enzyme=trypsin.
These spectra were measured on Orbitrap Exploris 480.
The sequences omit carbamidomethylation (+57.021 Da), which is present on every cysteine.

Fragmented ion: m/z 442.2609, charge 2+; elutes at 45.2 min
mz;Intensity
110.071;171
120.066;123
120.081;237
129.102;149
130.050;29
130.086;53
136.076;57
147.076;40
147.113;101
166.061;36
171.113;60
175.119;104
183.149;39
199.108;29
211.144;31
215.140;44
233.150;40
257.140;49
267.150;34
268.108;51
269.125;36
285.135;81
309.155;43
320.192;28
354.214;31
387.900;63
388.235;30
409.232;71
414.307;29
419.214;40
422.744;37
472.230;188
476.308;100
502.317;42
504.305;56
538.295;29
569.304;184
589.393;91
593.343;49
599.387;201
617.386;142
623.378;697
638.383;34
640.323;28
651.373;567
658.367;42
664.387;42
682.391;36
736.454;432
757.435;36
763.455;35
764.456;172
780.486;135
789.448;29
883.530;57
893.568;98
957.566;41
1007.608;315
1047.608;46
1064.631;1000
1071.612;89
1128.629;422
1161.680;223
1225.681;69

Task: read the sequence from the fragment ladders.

The neutral mass is 882.507 Da for the 2+ precursor at m/z 442.2609.

y ions, from the C-terminus, starting at water plus a proton (19.018):
y1 120.066: +101.048 = T
y2 233.150: +113.084 = L/I
y 599.387: +366.237 = an unread stretch
y 736.454: +137.067 = H
Remainder from the last y ion to MH+: 147.06 = F

b fragments, read from the N-terminus, starting with one proton (1.007):
b2 285.135: +284.128 = maybe F + H; order not shown
b4 538.295: +253.160 = maybe P + R; order not shown
b5 651.373: +113.078 = L/I
b6 764.456: +113.083 = L/I
End of the b ladder to MH+ - H2O: 101.05 = T

These singly charged ions give only part of the sequence: FH{253.160}LLT. I and L are not distinguished.

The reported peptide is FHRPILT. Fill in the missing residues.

The gap of 253.160 is RP, calculated 253.154.
The peptide's calculated mass is 882.508 Da.

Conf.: strong, 95%
Peak assignments:
- y1 +T, 120.066
- y2 +L, 233.150
- y5 +RPI, 599.387
- y6 +H, 736.454
- b2 +FH, 285.135
- b4 +RP, 538.295
- b5 +I, 651.373
- b6 +L, 764.456
- y2-H2O, 215.140
- a2, 257.140
- a5, 623.378
- int(HRPI), 504.305
- immonium H, 110.071
- immonium F, 120.081